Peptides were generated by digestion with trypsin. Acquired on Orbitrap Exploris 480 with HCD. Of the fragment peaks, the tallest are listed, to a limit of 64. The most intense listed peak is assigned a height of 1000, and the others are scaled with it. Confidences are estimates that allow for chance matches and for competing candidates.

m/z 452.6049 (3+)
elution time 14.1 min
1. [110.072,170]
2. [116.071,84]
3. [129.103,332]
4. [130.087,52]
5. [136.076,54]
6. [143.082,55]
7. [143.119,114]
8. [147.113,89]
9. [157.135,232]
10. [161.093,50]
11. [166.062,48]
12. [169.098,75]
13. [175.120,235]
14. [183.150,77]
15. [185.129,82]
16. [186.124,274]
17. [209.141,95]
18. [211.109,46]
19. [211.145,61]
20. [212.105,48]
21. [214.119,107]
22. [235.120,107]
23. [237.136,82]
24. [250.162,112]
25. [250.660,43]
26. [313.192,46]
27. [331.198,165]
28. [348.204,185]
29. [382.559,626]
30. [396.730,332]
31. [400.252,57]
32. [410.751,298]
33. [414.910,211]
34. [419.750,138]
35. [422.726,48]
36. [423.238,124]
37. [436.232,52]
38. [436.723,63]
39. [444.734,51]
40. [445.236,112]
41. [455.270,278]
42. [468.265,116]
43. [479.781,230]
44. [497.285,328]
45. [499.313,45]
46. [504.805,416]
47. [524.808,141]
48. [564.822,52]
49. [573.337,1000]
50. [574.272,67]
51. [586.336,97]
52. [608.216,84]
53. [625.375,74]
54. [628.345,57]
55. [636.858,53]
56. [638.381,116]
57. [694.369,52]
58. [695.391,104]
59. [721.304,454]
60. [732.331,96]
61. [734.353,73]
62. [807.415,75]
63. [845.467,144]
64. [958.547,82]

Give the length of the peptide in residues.
12 residues in total.

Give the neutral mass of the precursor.
1354.793 Da; that is (m/z − 1.00728) times 3.

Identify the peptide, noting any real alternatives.
LPHVAPLEPARR
ID confidence: very strong
Other candidates: nothing close

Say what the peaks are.
* 110.072 = imm H
* 175.120 = y(1)
* 183.150 = a(2)
* 211.145 = b(2)
* 250.162 = y(4)++
* 348.204 = b(3)
* 382.559 = y(10)+++
* 414.910 = y(11)+++
* 419.750 = y(7)++
* 455.270 = y(8)++
* 499.313 = y(4)
* 504.805 = y(9)++
* 564.822 = y(10)-NH3++
* 573.337 = y(10)++